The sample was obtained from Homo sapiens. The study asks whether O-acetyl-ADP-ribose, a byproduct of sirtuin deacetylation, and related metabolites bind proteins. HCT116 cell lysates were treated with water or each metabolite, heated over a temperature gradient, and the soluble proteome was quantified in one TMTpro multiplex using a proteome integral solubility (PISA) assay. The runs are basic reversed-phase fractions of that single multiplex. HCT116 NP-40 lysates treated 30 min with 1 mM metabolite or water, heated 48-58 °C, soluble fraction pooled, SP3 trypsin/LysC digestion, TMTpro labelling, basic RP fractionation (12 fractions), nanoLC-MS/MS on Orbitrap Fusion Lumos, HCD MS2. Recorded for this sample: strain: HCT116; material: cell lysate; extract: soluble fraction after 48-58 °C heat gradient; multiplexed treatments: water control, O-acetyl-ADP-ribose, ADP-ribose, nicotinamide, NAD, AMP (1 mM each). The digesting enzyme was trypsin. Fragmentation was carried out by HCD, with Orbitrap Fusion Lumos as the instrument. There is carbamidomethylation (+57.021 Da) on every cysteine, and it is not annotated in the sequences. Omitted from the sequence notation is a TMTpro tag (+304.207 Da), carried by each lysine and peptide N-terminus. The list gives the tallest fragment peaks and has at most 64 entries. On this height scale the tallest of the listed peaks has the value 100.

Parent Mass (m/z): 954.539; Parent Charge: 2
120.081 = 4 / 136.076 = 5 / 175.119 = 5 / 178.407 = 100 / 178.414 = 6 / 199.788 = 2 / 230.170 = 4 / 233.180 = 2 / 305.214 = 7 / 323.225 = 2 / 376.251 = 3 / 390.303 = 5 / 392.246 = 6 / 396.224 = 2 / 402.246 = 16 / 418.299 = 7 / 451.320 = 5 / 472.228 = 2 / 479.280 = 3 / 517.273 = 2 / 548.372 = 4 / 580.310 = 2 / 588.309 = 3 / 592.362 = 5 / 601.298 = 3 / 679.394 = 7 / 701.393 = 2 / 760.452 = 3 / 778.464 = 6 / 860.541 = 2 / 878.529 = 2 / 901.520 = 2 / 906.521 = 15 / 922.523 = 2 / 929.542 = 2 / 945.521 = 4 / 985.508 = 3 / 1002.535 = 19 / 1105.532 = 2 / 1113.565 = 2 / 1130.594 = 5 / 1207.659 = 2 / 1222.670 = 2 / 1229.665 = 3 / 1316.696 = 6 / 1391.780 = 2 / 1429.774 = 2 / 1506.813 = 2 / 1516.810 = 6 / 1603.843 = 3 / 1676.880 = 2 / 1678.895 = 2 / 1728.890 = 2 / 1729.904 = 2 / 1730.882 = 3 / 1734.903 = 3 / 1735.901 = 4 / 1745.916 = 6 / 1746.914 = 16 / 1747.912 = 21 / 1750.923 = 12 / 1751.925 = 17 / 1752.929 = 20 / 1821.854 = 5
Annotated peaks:
mz,ion
175.119,y1
402.246,y3
517.273,y4
588.309,y5
701.393,y6
1002.535,y9
1130.594,y10
1229.665,y11
1316.696,y12
1429.774,y13
1516.810,y14
392.246,b1
479.280,b2
592.362,b3
679.394,b4
778.464,b5
906.521,b6
1207.659,b9
1391.780,b11
1506.813,b12
985.508,y9-NH3
1113.565,y10-NH3
760.452,b5-H2O
878.529,a6
945.521,prec-H2O 2+
601.298,int. PGFLAD
120.081,imm(F)
305.214,tag ion
What it could be:
1) SSLSVQPGFLADLNR [0.90]
Mods: only the fixed ones; Molecular formula: C78[13C]7H139N21[15N]2O26; Theoretical neutral mass: 1907.0437 Da; Intensity explained: 34%; Bonds covered: 11 of 14; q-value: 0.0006; Protein match: Ras-associated and pleckstrin homology domains-containing protein 1 (RAPH1, Q70E73); Protein's organism: Homo sapiens; Observed mass: 1907.063 Da